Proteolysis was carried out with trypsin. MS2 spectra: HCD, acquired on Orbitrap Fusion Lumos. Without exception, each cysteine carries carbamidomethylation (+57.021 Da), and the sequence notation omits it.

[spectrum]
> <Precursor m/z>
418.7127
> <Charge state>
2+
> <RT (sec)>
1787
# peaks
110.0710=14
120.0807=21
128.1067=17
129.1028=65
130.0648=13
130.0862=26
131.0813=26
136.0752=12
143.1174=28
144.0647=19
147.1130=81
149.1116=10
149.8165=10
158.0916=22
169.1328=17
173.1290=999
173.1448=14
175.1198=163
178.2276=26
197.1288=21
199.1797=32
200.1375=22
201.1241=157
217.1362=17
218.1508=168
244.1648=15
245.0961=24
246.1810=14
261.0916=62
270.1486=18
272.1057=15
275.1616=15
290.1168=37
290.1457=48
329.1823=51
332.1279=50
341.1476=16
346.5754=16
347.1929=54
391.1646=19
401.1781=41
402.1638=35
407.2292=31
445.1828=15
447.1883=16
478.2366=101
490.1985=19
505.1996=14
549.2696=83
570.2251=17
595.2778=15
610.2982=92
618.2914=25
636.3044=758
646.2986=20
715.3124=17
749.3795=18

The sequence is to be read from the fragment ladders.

Given a precursor m/z of 418.7127 and a charge of 2+, the neutral mass equals 835.411 Da.

y series, C-terminal end first, starting from the mass of water plus a proton (19.018):
y1 147.1130: +128.0952 = K
y2 218.1508: +71.0378 = A
y3 347.1929: +129.0421 = E
y4 478.2366: +131.0437 = M
y5 549.2696: +71.0330 = A
y6 636.3044: +87.0348 = S
How far from the last y ion to MH+? 200.11 = a gap that fits L/I + S, or T + V (order open)

So far the sequence reads (200.11 Da)SAMEAK, with masses in place of the unread parts.

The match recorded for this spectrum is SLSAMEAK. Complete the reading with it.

200.11 = SL (calculated 200.116)
Calculated mass 835.411 Da; observed 835.411 Da.

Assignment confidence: very strong, 99%
Peak assignments: 147.1130 is y1 +K; 218.1508 is y2 +A; 347.1929 is y3 +E; 478.2366 is y4 +M; 549.2696 is y5 +A; 636.3044 is y6 +S; 201.1241 is b2 +SL; 129.1028 is y1-H2O; 130.0862 is y1-NH3; 329.1823 is y3-H2O; 618.2914 is y6-H2O; 270.1486 is b3-H2O; 173.1290 is a2; 261.0916 is int. ME; 272.1057 is int. SAM-H2O; 290.1168 is int. SAM; 332.1279 is int. AME